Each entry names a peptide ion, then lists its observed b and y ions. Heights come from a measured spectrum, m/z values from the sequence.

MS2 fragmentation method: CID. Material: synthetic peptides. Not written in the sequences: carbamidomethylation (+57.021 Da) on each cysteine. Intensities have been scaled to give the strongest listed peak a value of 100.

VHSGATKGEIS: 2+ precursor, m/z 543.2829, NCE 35
219.134 2 [y2]
237.135 37 [b2]
267.150 2 [y5^2]
324.167 14 [b3]
348.177 1 [y3]
353.193 4 [y7^2]
381.188 3 [b4]
381.703 3 [y8^2]
405.198 8 [y4]
425.219 1 [y9^2]
452.225 3 [b5]
490.762 100 [b10^2]
493.749 58 [y10^2]
553.273 2 [b6]
634.341 9 [y6]
681.368 4 [b7]
705.378 5 [y7]
738.389 5 [b8]
762.399 31 [y8]
849.431 57 [y9]
867.432 8 [b9]
980.516 3 [b10]
986.490 1 [y10]

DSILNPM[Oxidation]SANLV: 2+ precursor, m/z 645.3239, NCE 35
203.066 1 [b2]
231.170 4 [y2]
316.150 14 [b3]
345.213 3 [y3]
416.250 3 [y4]
429.234 23 [b4]
503.282 8 [y5]
543.277 62 [b5]
640.330 1 [b6]
650.318 1 [y6]
747.371 100 [y7]
787.365 11 [b7]
861.413 40 [y8]
874.398 4 [b8]
945.435 9 [b9]
974.498 5 [y9]
1059.478 13 [b10]
1087.582 1 [y10]
1172.562 4 [b11]
1174.614 1 [y11]

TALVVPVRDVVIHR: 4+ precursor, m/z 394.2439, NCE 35
142.425 1 [y3^3]
156.593 1 [y2^2]
173.092 16 [b2]
175.119 1 [y1]
175.448 1 [y4^3]
213.135 10 [y3^2]
246.813 1 [y6^3]
262.669 1 [y4^2]
286.176 3 [b3]
312.178 7 [y2]
312.203 7 [y5^2]
364.221 11 [y9^3]
385.245 4 [b4]
397.244 1 [y10^3]
418.771 1 [b8^2]
425.262 3 [y3]
430.266 8 [y11^3]
447.767 1 [y7^2]
467.961 100 [y12^3]
476.285 1 [b9^2]
484.313 1 [b5]
491.640 3 [y13^3]
497.301 1 [y8^2]
524.330 1 [y4]
525.819 2 [b10^2]
545.828 46 [y9^2]
575.353 1 [b11^2]
581.366 1 [b6]
595.362 33 [y10^2]
623.399 1 [y5]
644.896 4 [y11^2]
680.434 1 [b7]
700.425 1 [b13^2]
701.438 1 [y12^2]
736.957 1 [y13^2]
738.426 1 [y6]
951.562 1 [b9]
1050.631 1 [b10]
1090.648 1 [y9]

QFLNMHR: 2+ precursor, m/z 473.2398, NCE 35
175.119 62 [y1]
276.134 38 [b2]
279.134 9 [y4^2]
312.178 41 [y2]
335.676 19 [y5^2]
386.184 13 [b6^2]
389.218 36 [b3]
409.211 35 [y6^2]
443.218 60 [y3]
503.261 4 [b4]
557.261 73 [y4]
634.302 10 [b5]
670.345 100 [y5]
771.361 34 [b6]
817.414 9 [y6]

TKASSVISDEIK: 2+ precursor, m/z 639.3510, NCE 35
230.150 16 [b2]
260.197 10 [y2]
301.187 7 [b3]
344.205 1 [b7^2]
387.721 1 [b8^2]
388.219 4 [b4]
389.239 6 [y3]
402.229 1 [y7^2]
445.235 1 [b9^2]
475.251 4 [b5]
489.261 1 [y9^2]
504.266 4 [y4]
509.756 1 [b10^2]
566.298 1 [b11^2]
574.320 12 [b6]
588.827 12 [y11^2]
591.298 19 [y5]
687.404 11 [b7]
704.383 28 [y6]
774.436 3 [b8]
803.451 13 [y7]
889.463 10 [b9]
890.483 22 [y8]
977.515 41 [y9]
1018.505 20 [b10]
1048.552 100 [y10]
1131.589 10 [b11]
1176.647 1 [y11]

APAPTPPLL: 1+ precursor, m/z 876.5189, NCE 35
245.186 1 [y2]
337.187 1 [b4]
342.239 5 [y3]
438.235 2 [b5]
439.292 100 [y4]
535.287 1 [b6]
540.339 2 [y5]
632.340 1 [b7]
637.392 37 [y6]
708.429 17 [y7]
745.424 19 [b8]
805.482 3 [y8]

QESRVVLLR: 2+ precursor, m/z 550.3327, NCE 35
175.119 36 [y1]
251.124 6 [b4^2]
258.108 8 [b2]
288.203 13 [y2]
300.216 1 [y5^2]
300.659 1 [b5^2]
345.140 1 [b3]
350.193 6 [b6^2]
378.266 1 [y6^2]
401.287 1 [y3]
406.735 9 [b7^2]
421.782 2 [y7^2]
463.277 3 [b8^2]
486.303 12 [y8^2]
500.355 4 [y4]
501.242 28 [b4]
599.424 13 [y5]
600.310 7 [b5]
699.378 1 [b6]
755.525 1 [y6]
812.462 71 [b7]
842.557 1 [y7]
925.547 100 [b8]
971.600 1 [y8]

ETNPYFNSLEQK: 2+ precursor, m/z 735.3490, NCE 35
231.098 3 [b2]
275.171 10 [y2]
345.140 6 [b3]
404.214 20 [y3]
433.224 1 [y7^2]
442.193 1 [b4]
514.756 2 [y8^2]
517.298 11 [y4]
563.282 100 [y9^2]
604.330 31 [y5]
605.257 14 [b5]
620.304 59 [y10^2]
670.828 4 [y11^2]
718.373 90 [y6]
752.325 7 [b6]
865.441 53 [y7]
866.368 13 [b7]
953.400 1 [b8]
1028.505 8 [y8]
1066.484 9 [b9]
1125.557 94 [y9]
1195.527 8 [b10]
1239.600 12 [y10]
1323.585 10 [b11]
1340.648 2 [y11]

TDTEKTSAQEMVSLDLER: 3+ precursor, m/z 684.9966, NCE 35
217.082 2 [b2]
304.162 9 [y2]
318.130 2 [b3]
323.182 1 [y5^2]
366.698 2 [y6^2]
382.177 2 [b7^2]
416.232 3 [y7^2]
417.246 13 [y3]
447.172 4 [b4]
481.725 12 [b9^2]
481.752 12 [y8^2]
532.273 51 [y4]
546.246 23 [b10^2]
546.274 23 [y9^2]
575.267 14 [b5]
610.303 21 [y10^2]
611.766 41 [b11^2]
645.357 36 [y5]
661.301 95 [b12^2]
689.338 1 [y12^2]
704.817 28 [b13^2]
732.389 100 [y6]
761.359 18 [b14^2]
763.347 2 [b7]
818.872 9 [b15^2]
831.457 51 [y7]
834.384 7 [b8]
875.414 18 [b16^2]
918.954 20 [y16^2]
939.935 13 [b17^2]
962.443 17 [b9]
962.498 17 [y8]
976.467 2 [y17^2]
1091.485 13 [b10]
1091.540 13 [y9]
1219.599 1 [y10]
1222.526 7 [b11]
1321.594 1 [b12]
1408.626 1 [b13]